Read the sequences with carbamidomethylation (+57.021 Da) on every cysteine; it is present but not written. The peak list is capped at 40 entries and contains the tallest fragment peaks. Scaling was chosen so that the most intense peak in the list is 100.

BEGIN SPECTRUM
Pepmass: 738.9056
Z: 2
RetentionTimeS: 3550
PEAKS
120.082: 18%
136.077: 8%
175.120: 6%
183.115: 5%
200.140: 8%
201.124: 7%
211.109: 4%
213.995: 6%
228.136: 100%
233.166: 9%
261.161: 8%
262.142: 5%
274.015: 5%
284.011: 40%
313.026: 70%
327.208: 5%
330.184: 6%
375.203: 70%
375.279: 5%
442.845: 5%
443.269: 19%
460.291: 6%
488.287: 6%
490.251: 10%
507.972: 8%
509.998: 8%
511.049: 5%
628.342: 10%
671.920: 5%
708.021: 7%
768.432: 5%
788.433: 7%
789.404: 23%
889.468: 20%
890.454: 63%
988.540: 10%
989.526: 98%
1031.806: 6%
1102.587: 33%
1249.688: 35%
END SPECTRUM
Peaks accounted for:
120.082: imm. F
183.115: VT-H2O internal
200.140: a2
201.124: VT internal
211.109: b2-NH3
228.136: b2
233.166: FI-CO internal
261.161: FI internal
262.142: y2
375.203: b3
488.287: b4
490.251: y4
789.404: y7
890.454: y8
989.526: y9
1102.587: b10
1249.688: y11
Best hit: LNFIVTGLQ[Deamidated]DIDK
Est. probability: 99%
Calculated mass: 1475.7872 Da
Explained intensity: 65%
Cleavages seen: 8 of 12
Protein match: Mediator of RNA polymerase II transcription subunit 10 (MED10, Q9BTT4)
Residues: 41-53
Species: Homo sapiens
Precursor neutral mass: 1475.797 Da

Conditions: The sample material stems from Homo sapiens. Protein digestion was performed with trypsin. Which fragmentation method? HCD.